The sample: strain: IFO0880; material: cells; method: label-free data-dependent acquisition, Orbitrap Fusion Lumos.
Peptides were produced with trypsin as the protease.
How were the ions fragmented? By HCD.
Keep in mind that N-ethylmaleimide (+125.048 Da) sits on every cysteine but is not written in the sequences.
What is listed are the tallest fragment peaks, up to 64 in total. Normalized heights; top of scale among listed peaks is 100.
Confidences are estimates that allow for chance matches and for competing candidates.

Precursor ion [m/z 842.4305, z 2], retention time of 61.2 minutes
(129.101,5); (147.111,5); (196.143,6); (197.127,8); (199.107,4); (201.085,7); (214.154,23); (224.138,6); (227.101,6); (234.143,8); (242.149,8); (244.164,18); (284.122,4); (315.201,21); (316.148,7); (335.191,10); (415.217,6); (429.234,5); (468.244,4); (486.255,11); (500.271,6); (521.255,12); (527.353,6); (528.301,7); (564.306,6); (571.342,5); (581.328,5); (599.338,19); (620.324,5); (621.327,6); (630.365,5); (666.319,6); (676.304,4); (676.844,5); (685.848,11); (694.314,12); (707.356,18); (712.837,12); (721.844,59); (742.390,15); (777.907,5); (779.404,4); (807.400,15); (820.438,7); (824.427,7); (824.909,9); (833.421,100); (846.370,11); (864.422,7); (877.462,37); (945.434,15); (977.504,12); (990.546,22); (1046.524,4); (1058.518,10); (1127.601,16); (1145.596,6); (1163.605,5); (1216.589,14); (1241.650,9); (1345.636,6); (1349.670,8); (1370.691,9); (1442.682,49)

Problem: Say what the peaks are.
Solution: 129.101 = y1-H2O, 147.111 = y1, 201.085 = b2, 234.143 = y2, 335.191 = y3, 521.255 = y5, 564.306 = y11 2+, 620.324 = y6, 621.327 = y12 2+, 666.319 = a6, 676.304 = b6-H2O, 676.844 = y13-H2O 2+, 685.848 = y13 2+, 694.314 = b6, 707.356 = y7, 742.390 = y14 2+, 777.907 = y15 2+, 779.404 = a7, 807.400 = b7, 820.438 = y8, 833.421 = p-H2O 2+, 864.422 = b8, 877.462 = y9, 977.504 = b9, 990.546 = y10, 1046.524 = b10-H2O, 1127.601 = y11, 1145.596 = b11-H2O, 1163.605 = b11, 1241.650 = y12, 1349.670 = b13, 1370.691 = y13

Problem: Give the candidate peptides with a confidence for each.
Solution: EAIENHLGISVGETSK
How sure: confident
Close rivals: none